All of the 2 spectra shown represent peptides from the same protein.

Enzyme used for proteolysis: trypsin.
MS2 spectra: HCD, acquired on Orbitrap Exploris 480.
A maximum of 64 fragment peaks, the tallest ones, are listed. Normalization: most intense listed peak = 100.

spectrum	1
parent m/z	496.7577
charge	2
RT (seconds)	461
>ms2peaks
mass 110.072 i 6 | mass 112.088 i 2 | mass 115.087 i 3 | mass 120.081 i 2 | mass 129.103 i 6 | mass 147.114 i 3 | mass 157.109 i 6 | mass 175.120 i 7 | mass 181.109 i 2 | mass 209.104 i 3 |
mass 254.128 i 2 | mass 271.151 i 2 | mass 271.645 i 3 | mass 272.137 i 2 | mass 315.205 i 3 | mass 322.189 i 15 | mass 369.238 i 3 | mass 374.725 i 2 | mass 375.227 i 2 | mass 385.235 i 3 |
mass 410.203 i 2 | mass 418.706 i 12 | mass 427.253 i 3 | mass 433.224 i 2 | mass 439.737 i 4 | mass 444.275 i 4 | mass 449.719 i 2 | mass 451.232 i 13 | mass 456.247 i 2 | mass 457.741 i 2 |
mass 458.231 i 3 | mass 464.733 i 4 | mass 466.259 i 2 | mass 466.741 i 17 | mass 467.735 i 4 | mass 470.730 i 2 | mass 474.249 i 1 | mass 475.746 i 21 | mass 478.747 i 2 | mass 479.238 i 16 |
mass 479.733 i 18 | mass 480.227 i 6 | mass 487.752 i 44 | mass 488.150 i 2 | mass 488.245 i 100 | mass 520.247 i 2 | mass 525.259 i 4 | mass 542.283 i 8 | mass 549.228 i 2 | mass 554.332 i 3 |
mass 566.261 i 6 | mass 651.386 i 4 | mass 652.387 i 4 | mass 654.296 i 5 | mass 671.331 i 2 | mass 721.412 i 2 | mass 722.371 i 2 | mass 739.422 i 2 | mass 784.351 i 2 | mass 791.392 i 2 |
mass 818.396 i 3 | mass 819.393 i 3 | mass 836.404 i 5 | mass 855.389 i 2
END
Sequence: NRRDEFR 99%
Annotated peaks: 112.088 is immonium R-NH3, 120.081 is immonium F, 157.109 is y1-H2O, 175.120 is y1, 254.128 is b2-NH3, 271.151 is b2, 271.645 is b4++, 272.137 is int. RD, 322.189 is y2, 427.253 is b3, 433.224 is y3-H2O, 439.737 is y6++, 451.232 is y3, 487.752 is p-H2O++, 488.245 is p-NH3++, 525.259 is b4-NH3, 542.283 is b4, 549.228 is y4-NH3, 566.261 is y4, 654.296 is b5-NH3, 671.331 is b5, 818.396 is b6

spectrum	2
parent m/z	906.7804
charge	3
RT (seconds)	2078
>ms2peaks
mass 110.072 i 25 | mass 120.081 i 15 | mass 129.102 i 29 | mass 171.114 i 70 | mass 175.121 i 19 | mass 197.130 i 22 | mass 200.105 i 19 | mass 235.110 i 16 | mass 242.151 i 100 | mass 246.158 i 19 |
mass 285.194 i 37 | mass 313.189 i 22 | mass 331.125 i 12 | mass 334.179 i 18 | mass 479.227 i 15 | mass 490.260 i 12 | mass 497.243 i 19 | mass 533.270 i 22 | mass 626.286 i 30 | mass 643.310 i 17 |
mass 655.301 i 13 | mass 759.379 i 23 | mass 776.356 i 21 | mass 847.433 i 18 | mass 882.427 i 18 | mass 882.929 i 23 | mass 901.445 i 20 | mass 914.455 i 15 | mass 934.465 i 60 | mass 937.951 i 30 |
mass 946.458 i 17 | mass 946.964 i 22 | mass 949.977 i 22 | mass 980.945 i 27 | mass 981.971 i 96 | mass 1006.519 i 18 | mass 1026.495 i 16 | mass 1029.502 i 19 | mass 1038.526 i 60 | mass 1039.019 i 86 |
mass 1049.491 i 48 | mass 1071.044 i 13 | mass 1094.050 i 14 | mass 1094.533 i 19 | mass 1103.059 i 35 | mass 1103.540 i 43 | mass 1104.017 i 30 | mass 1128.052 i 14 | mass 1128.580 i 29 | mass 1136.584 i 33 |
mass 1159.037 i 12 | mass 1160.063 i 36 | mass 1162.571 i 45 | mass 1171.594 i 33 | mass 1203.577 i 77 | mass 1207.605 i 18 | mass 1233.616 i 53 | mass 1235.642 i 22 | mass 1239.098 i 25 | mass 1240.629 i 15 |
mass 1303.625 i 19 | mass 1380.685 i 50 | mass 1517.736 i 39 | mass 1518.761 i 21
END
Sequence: LGAASNELAQM(+15.99)VHFALDSSNLSAEAR 99%
Annotated peaks: 110.072 is immonium H, 120.081 is immonium F, 171.114 is b2, 175.121 is y1, 200.105 is int. AQ, 242.151 is b3, 246.158 is y2, 285.194 is a4, 313.189 is b4, 331.125 is int. SNE, 497.243 is b6-NH3, 533.270 is y5, 626.286 is b7-NH3, 643.310 is b7, 759.379 is y14++, 847.433 is y8, 882.427 is y16++, 882.929 is y16++ 13C, 914.455 is y17-CH4SO++, 934.465 is y9, 937.951 is y17-NH3++, 946.458 is y17++, 946.964 is y17++ 13C, 949.977 is y18-CH4SO++, 981.971 is y18++, 1006.519 is y19-CH4SO++, 1038.526 is y19++, 1039.019 is y19++ 13C, 1049.491 is y10, 1094.533 is y20-NH3++, 1128.052 is b22-H2O++, 1160.063 is y21++, 1162.571 is y11, 1203.577 is y22++, 1233.616 is y12, 1239.098 is y23++, 1380.685 is y13, 1517.736 is y14

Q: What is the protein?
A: Peptidoglycan-associated lipoprotein (pal, A0A4V0YR22, Solidesulfovibrio carbinolicus).

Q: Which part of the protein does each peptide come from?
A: LGAASNELAQMVHFALDSSNLSAEAR (56-81), NRRDEFR (162-168).

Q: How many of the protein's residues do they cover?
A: Residue count: 33 covered of 171 total (19%).